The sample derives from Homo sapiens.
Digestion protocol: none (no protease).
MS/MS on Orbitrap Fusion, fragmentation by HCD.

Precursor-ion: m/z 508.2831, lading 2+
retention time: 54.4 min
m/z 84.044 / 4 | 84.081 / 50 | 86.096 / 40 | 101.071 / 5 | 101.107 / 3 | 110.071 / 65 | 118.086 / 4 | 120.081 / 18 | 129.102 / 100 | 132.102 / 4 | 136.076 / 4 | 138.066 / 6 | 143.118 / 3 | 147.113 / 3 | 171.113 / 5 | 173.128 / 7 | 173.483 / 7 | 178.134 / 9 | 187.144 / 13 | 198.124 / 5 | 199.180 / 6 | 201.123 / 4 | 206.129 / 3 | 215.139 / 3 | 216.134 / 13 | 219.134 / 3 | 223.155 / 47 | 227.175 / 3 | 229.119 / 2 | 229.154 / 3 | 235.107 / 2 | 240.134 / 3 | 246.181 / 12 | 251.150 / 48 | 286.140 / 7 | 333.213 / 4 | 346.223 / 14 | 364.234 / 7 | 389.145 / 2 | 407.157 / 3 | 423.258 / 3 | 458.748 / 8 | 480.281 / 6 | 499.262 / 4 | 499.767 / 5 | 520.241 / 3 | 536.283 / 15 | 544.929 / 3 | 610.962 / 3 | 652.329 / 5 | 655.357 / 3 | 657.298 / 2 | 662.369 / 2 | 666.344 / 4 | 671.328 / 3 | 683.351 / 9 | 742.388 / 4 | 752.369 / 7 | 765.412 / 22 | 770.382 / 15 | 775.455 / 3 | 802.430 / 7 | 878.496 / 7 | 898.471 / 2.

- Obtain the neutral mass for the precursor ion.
  Mass (neutral) 1014.552 Da, computed as (m/z − 1.00728) × 2.

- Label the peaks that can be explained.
  110.071 = imm(H), 84.081 = imm(K-17), 251.150 = b2, 223.155 = a2, 86.096 = imm(L/I), 765.412 = y7, 120.081 = imm(F), 770.382 = b7, 536.283 = b5, 346.223 = b3-18, 216.134 = int(SK), 246.181 = y2, 683.351 = b6, 878.496 = y8, 286.140 = int(IGD), 752.369 = b7-18, 364.234 = b3, 199.180 = int(LI-28), 480.281 = y4, 652.329 = y6, 171.113 = int(IG), 499.767 = precursor-17^2, 198.124 = int(SK-18), 118.086 = y1, 333.213 = y3, 742.388 = a7, 227.175 = int(LI), 229.154 = y2-17, 101.107 = imm(K), 143.118 = int(IG-28), 655.357 = a6, 407.157 = int(GDFS), 898.471 = b8, 235.107 = int(FS)

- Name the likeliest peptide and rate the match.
  HLIGDFSKV
Match confidence: 99%
Also possible: none found

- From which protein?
  M-phase inducer phosphatase 3 (CDC25C, P30307), residues 281 to 289.

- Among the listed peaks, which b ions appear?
  b2, b3, b5, b6, b7 and b8.

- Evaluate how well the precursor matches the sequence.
  The theoretical m/z is 508.2822, which gives an error of +1.8 ppm.